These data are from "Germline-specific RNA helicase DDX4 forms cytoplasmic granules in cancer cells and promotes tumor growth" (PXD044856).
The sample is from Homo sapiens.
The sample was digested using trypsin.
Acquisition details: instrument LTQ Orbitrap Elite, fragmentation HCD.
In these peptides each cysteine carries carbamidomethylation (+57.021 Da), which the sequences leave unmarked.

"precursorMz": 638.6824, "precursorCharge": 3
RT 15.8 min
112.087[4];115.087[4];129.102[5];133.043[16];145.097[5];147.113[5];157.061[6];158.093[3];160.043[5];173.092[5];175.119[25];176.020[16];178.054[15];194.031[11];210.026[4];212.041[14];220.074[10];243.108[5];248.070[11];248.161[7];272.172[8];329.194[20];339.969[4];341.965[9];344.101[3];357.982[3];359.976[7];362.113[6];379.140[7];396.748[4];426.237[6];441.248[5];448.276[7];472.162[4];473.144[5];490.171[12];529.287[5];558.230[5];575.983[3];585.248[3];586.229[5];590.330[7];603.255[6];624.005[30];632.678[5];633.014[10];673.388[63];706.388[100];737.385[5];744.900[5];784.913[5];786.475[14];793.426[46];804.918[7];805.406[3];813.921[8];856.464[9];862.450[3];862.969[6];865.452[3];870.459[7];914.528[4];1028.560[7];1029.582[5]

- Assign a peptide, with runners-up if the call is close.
  TARPPLREQQFNSTIR
Confidence in the match: very strong

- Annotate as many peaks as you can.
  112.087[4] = imm. R-NH3;115.087[4] = ?;129.102[5] = ?;133.043[16] = ?;145.097[5] = a2+;147.113[5] = ?;157.061[6] = ?;158.093[3] = y1-NH3+;160.043[5] = ?;173.092[5] = b2+;175.119[25] = y1+;176.020[16] = ?;178.054[15] = ?;194.031[11] = ?;210.026[4] = ?;212.041[14] = ?;220.074[10] = ?;243.108[5] = ?;248.070[11] = ?;248.161[7] = ?;272.172[8] = ?;329.194[20] = b3+;339.969[4] = ?;341.965[9] = ?;344.101[3] = ?;357.982[3] = ?;359.976[7] = ?;362.113[6] = ?;379.140[7] = ?;396.748[4] = b7++;426.237[6] = ?;441.248[5] = ?;448.276[7] = ?;472.162[4] = ?;473.144[5] = ?;490.171[12] = ?;529.287[5] = y13+++;558.230[5] = ?;575.983[3] = ?;585.248[3] = ?;586.229[5] = ?;590.330[7] = y5+;603.255[6] = ?;624.005[30] = ?;632.678[5] = p-H2O+++;633.014[10] = p-NH3+++;673.388[63] = ?;706.388[100] = ?;737.385[5] = y6+;744.900[5] = y12++;784.913[5] = y13-NH3++;786.475[14] = ?;793.426[46] = y13++;804.918[7] = b14-H2O++;805.406[3] = b14-NH3++;813.921[8] = b14++;856.464[9] = ?;862.450[3] = ?;862.969[6] = y14-NH3++;865.452[3] = y7+;870.459[7] = b15++;914.528[4] = ?;1028.560[7] = ?;1029.582[5] = ?
Likely interfering peptide: CSNQLPQSITK (2+, m/z 638.32): y1+ 147.113, b2+ 248.070, y2+ 248.161, b3+ 362.113, y4+ 448.276, b4+ 490.171, b5+ 603.255, y6+ 673.388, y7+ 786.475, y8+ 914.528